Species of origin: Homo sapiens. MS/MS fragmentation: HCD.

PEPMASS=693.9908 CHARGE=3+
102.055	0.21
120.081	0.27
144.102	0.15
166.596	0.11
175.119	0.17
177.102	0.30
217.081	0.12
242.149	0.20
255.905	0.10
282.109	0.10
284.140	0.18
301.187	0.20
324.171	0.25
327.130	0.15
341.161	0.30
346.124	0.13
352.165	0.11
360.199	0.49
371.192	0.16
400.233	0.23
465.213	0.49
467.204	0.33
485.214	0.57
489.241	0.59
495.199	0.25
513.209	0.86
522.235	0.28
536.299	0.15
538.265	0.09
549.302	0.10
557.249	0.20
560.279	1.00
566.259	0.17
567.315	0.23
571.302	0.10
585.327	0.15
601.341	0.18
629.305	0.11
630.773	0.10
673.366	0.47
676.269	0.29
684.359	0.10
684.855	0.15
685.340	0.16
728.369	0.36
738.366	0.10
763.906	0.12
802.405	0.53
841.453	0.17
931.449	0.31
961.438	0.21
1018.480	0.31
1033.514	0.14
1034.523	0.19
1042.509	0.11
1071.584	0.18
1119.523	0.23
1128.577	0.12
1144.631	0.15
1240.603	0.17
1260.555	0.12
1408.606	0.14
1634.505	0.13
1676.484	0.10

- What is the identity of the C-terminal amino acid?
  The residue is arginine (R).

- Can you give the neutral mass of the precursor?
  2078.951 Da = 3 × (m/z − 1.00728).

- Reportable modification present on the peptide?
  Yes, namely carbamidomethylation on C7 and deamidation on Q12.

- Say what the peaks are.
  175.12,y1
360.20,y3
489.24,y4
560.28,y5
673.37,y6
802.41,y7
931.45,y8
1018.48,y9
1119.52,y10
585.33,b6
961.44,b9
567.32,b6-18
1260.56,b12-18
346.12,internal-SQ(deam)E
371.19,internal-LAEG
102.06,immonium E

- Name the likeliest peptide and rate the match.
  PTVTSVC(cam)SETSQ(deam)ELAEGQR, high

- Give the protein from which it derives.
  PDZ and LIM domain protein 5 (PDLIM5, Q96HC4), residues 207 to 225.

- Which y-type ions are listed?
  y1, y3, y4, y5, y6, y7, y8, y9 and y10.

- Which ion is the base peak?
  m/z 560.279 is assigned as y5, that is, the last 5 residues (AEGQR), charge 1+.

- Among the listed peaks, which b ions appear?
  b6 and b9.